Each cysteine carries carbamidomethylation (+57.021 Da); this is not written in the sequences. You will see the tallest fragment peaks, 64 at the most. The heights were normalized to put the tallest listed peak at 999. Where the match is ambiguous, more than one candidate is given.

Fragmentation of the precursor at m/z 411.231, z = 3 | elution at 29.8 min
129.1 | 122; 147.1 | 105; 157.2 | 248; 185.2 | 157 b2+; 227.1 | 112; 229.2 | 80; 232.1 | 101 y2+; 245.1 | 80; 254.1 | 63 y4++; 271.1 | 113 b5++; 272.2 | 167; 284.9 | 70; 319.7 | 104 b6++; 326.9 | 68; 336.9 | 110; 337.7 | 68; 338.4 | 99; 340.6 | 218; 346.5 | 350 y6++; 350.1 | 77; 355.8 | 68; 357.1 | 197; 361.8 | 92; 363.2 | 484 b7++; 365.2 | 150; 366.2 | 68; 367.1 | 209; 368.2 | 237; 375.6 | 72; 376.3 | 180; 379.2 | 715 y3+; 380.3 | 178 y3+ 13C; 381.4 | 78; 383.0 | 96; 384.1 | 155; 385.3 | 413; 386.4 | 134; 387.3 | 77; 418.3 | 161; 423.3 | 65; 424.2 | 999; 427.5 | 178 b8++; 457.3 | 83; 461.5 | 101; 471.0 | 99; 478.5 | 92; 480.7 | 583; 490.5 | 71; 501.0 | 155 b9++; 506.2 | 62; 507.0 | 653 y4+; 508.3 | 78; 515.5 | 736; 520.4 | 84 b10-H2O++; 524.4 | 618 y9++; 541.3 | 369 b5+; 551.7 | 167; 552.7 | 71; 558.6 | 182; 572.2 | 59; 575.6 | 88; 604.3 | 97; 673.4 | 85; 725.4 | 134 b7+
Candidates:
  ALKVEPSQFGR, 99%
Mods: none
Elemental formula: C55H90N16O16
From protein: Vitelline membrane outer layer protein 1 (VMO1, P41366)
Species: Gallus gallus
Specificity: one end was not made by the enzyme

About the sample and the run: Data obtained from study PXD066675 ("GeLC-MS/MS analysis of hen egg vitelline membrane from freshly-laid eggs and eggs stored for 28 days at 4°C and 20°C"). The sample was sourced from Gallus gallus. Sample details: strain: Lohmann Tradition laying hens; material: egg vitelline membrane; time: 28 days storage; treatment: storage at 4 °C. Digestion protease: trypsin. The experiment used LTQ Orbitrap Velos as its mass spectrometer. Fragment tolerance: 0.5 m/z.